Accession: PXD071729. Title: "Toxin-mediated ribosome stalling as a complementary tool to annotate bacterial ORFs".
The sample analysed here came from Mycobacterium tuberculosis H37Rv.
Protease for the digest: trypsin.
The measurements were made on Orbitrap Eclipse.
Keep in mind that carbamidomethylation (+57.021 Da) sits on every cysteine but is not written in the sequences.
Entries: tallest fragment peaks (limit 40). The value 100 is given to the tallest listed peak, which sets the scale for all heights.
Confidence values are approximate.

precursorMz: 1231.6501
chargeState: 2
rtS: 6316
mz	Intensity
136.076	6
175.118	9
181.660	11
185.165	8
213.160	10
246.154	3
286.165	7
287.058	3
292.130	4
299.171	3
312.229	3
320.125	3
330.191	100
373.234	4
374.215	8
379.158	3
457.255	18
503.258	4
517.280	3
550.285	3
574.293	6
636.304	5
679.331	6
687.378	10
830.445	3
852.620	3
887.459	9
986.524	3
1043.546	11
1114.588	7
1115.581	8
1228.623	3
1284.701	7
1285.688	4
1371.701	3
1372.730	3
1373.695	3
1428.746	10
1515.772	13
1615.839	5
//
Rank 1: LVVSSYQAVSGSGLAGVAELAEQAR (confidence 0.99)
Modified residues: none; Molecular formula: C106H176N30O37; Bonds covered: 15 of 24; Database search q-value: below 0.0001
Identified fragments:
* 175.118 = y(1)
* 246.154 = y(2)
* 374.215 = y(3)
* 503.258 = y(4)
* 574.293 = y(5)
* 687.378 = y(6)
* 887.459 = y(8)
* 986.524 = y(9)
* 1043.546 = y(10)
* 1114.588 = y(11)
* 1284.701 = y(13)
* 1428.746 = y(15)
* 1515.772 = y(16)
* 213.160 = b(2)
* 312.229 = b(3)
* 830.445 = b(8)-H2O
* 185.165 = a(2)
* 299.171 = internal-QAV
* 379.158 = internal-SYQ
* 136.076 = immonium Y